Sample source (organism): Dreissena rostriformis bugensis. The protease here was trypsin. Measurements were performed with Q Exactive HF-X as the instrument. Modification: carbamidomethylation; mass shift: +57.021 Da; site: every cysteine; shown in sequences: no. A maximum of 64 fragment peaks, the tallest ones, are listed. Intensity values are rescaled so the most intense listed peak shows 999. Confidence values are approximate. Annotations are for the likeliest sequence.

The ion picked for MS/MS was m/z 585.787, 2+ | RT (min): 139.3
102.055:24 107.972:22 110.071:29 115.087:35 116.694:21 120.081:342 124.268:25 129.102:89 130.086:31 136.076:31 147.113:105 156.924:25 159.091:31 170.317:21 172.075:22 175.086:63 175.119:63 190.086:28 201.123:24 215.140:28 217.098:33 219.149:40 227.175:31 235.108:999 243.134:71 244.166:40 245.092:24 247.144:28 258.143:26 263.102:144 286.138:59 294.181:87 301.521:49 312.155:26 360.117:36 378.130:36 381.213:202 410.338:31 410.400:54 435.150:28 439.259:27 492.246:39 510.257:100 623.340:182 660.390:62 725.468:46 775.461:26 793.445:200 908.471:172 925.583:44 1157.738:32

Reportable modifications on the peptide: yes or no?
No modifications to list.

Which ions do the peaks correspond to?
[(147.113, "y1"), (294.181, "y2"), (381.213, "y3"), (510.257, "y4"), (623.340, "y5"), (793.445, "y7"), (908.471, "y8"), (263.102, "b2"), (378.130, "b3"), (435.150, "b4"), (129.102, "y1-H2O"), (130.086, "y1-NH3"), (492.246, "y4-H2O"), (245.092, "b2-H2O"), (360.117, "b3-H2O"), (235.108, "a2"), (215.140, "LE-CO internal"), (227.175, "IL internal"), (243.134, "LE internal"), (286.138, "DGI internal"), (102.055, "immonium E"), (120.081, "immonium F")]

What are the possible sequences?
- DFDGILESFK - very high